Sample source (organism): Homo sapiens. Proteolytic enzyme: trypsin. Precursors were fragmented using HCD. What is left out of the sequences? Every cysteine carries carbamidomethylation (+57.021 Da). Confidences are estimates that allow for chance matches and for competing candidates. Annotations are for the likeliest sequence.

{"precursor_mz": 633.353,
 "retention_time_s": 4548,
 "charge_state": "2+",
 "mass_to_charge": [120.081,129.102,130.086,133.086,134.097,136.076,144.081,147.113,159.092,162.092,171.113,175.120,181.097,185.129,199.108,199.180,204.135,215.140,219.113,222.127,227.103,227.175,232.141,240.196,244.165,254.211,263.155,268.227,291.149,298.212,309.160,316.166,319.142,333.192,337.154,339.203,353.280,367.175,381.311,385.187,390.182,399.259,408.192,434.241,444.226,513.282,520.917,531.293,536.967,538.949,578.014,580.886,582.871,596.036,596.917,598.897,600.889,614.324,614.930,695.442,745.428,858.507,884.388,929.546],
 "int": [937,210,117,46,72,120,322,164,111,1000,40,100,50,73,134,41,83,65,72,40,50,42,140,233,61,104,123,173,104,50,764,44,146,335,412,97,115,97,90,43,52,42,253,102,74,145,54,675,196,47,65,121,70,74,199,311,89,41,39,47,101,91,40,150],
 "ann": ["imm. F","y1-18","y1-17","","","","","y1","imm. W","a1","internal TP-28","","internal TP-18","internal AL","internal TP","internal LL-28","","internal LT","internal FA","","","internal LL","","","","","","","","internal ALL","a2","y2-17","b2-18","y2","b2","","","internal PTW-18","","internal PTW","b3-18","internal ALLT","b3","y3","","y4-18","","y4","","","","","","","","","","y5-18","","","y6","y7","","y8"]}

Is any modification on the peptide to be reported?
Yes, acetylation on the N-terminus.

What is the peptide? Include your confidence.
- (ac)-FFALLTPTWK	firm

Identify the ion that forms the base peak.
Assignment for m/z 162.092: a1, i.e. the first residue (F), charge 1+, minus CO.

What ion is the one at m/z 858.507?
The peak at m/z 858.507 is y7: the last 7 residues (LLTPTWK), charge 1+.